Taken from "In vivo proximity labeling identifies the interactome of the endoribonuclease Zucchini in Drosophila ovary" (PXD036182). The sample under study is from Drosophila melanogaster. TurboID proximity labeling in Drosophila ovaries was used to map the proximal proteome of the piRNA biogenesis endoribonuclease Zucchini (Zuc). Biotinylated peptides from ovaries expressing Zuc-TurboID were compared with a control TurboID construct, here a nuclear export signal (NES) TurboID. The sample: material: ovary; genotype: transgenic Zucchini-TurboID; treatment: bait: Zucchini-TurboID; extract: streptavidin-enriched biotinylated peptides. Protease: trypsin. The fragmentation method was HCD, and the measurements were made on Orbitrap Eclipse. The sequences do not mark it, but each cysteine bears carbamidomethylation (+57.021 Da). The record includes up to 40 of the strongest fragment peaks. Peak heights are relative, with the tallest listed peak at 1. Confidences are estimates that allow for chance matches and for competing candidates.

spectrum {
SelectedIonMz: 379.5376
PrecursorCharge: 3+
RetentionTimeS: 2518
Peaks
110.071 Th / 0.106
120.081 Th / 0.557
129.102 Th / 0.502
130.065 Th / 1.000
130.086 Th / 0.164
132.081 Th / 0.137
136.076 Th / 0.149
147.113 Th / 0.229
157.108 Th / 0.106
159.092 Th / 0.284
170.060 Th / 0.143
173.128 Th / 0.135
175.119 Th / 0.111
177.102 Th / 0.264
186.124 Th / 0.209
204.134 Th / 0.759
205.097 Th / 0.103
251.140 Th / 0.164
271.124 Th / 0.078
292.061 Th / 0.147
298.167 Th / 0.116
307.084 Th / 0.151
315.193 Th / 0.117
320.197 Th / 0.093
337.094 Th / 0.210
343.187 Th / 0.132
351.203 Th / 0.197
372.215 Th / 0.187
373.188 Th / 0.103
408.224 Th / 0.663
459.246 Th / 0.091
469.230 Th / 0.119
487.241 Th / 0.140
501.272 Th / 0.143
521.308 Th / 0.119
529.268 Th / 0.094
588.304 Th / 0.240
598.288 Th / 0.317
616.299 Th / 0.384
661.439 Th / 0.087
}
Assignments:
y1 +K 147.113
y2 +G 204.134
y3 +F 351.203
y4 +G 408.224
y5 +I 521.308
b2 +RW 343.187
b3 +W 529.268
b4 +S 616.299
y1-H2O 129.102
y1-NH3 130.086
y2-H2O 186.124
b4-H2O 598.288
b8-NH3++ 487.241
a2 315.193
a3 501.272
a4 588.304
internal GF-CO 177.102
internal GF 205.097
imm F 120.081
imm W 159.092
Proposed peptide: RWWSIGFGK
How sure: very strong
Also possible: none
Mods: none
Chemical formula: C56H77N15O11
Calculated monoisotopic mass: 1135.5927 Da
Explained intensity: 62%
Cleavages seen: 7 of 8
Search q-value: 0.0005
Source protein: Serine protease ndl (ndl, P98159)
Position in protein: 19-27
Organism: Drosophila melanogaster
Observed mass: 1135.591 Da
Order not shown by the fragments: R1-W2